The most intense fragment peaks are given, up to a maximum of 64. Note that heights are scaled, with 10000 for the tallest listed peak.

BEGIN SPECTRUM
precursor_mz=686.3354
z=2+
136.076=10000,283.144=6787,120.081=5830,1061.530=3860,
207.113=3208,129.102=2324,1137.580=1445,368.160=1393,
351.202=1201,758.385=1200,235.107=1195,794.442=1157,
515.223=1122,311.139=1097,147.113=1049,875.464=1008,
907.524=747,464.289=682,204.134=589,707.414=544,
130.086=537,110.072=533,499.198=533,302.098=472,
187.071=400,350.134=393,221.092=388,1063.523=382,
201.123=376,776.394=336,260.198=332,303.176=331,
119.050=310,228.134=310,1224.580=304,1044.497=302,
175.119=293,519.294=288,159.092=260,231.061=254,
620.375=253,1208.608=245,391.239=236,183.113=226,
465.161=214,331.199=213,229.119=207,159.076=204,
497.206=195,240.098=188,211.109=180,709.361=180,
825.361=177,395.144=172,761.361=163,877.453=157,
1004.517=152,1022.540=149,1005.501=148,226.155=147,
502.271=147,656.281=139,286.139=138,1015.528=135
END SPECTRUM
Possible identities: {"FYGEVT[Formyl]QQMLK": "90%"}
Modified residues: formylation on T6
Formula: C62H94N14O19S
Calculated mass: 1370.6540 Da
Precursor mass error: +1.6 ppm
Intensity explained: 68%
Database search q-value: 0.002
Protein match: Phosphoribulokinase (LOC100837995, I1ICV8)
Location: 351-361
Species: Brachypodium distachyon
Order taken from the database: T6-Q7
What each peak is: {"Imm-Y": 136.076, "a(2)": 283.144, "Imm-F": 120.081, "y(9)": 1061.530, "y(1)-H2O": 129.102, "b(3)": 368.160, "y(6)-H2O": 758.385, "b(2)": 311.139, "y(1)": 147.113, "y(7)": 875.464, "y(1)-NH3": 130.086, "internal GE": 187.071, "internal YGE": 350.134, "internal YG": 221.092, "internal EV-CO": 201.123, "y(6)": 776.394, "y(2)": 260.198, "y(10)": 1224.580, "y(9)-NH3": 1044.497, "y(4)": 519.294, "y(3)": 391.239, "internal EV": 229.119, "internal GE-CO": 159.076, "b(4)": 497.206, "internal EV-H2O": 211.109, "y(8)": 1004.517, "y(4)-NH3": 502.271, "internal GEV": 286.139}

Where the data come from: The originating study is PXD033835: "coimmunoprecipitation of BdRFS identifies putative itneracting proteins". Sample source (organism): Brachypodium distachyon. The proteins were cleaved with trypsin. Mass spectrometer: Q Exactive HF. Processing: isotope clusters collapsed and converted to charge 1; other peaks left as measured.